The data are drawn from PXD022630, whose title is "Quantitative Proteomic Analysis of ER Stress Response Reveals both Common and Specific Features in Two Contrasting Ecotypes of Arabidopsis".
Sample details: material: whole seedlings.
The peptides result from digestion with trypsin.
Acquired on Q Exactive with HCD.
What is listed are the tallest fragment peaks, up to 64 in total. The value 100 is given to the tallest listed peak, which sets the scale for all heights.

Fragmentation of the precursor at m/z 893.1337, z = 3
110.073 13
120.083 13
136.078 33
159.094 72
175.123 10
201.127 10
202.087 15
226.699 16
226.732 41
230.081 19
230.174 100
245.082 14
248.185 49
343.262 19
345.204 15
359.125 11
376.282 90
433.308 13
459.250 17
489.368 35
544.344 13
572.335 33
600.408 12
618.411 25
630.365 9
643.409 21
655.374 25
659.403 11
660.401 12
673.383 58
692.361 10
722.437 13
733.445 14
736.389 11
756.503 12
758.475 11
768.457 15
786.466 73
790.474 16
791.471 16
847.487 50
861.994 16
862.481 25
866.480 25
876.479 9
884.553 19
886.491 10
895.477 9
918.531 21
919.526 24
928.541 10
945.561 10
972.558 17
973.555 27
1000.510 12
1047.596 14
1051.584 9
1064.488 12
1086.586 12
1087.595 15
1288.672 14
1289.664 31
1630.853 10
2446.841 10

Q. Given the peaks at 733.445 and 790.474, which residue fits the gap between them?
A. That is a gap of 57.029, so it matches glycine (G) (residue mass 57.021).

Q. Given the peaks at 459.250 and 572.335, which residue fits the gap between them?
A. The step is 113.085; leucine or isoleucine (L/I) has residue mass 113.084 and matches it.

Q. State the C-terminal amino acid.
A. Lysine, i.e. K.

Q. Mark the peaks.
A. 159.094 is imm(W); 202.087 is internal-NS; 230.081 is internal-ND; 230.174 is intact tag; 245.082 is internal-DE; 345.204 is b1; 359.125 is internal-NDE; 376.282 is y1; 459.250 is b2; 489.368 is y2; 544.344 is a3; 572.335 is b3; 600.408 is y3-H2O; 618.411 is y3; 655.374 is b4-H2O; 673.383 is b4; 733.445 is y4; 758.475 is a5; 768.457 is b5-H2O; 786.466 is b5; 790.474 is y5; 791.471 is y5 M+1; 847.487 is y6; 918.531 is y7; 972.558 is b6; 1086.586 is b7; 1087.595 is b7 M+1; 1288.672 is b9; 1630.853 is b12

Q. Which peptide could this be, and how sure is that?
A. (tmt)-DNLTLWNSDINDEAGGDEIK(tmt)
Reliability: high, 99%
Lower-ranked matches: none